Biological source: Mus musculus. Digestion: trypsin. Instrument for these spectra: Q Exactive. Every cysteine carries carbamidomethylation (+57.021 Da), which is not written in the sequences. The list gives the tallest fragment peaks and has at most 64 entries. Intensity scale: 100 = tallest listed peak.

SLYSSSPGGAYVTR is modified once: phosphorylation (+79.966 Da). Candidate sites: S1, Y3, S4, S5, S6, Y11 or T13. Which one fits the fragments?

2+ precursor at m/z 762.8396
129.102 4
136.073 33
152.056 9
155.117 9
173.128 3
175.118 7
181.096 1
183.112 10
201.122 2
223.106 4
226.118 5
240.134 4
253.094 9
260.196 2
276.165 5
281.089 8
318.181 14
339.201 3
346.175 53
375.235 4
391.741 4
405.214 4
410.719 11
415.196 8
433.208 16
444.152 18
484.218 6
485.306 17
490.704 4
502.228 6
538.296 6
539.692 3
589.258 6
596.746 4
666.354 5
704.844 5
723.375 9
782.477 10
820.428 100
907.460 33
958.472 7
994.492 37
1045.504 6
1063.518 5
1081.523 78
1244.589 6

The answer is S1, corresponding to S[Phospho]LYSSSPGGAYVTR. Fits S1, not Y3: b2 at 281.089 and y12 at 1244.589. A modification at S1 accounts for b2 at 281.089, b3 at 444.152 and y11 at 1081.523, whereas one at S4 does not. The site that agrees with b3 at 444.152, y10 at 994.492 and y11 at 1081.523 is S1 and not S5.

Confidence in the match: 99%
Assignments:
m/z 820.428: y8
m/z 1081.523: y11
m/z 346.175: b3-H3PO4
m/z 994.492: y10
m/z 907.460: y9
m/z 136.073: imm Y
m/z 444.152: b3
m/z 433.208: b4-H3PO4
m/z 410.719: y8^2
m/z 183.112: b2-H3PO4
m/z 723.375: y7
m/z 253.094: a2
m/z 281.089: b2
m/z 175.118: y1
m/z 1244.589: y12
m/z 538.296: y4
m/z 666.354: y6
m/z 1063.518: y11-H2O
m/z 276.165: y2
m/z 375.235: y3
m/z 173.128: int VT-CO
m/z 201.122: int VT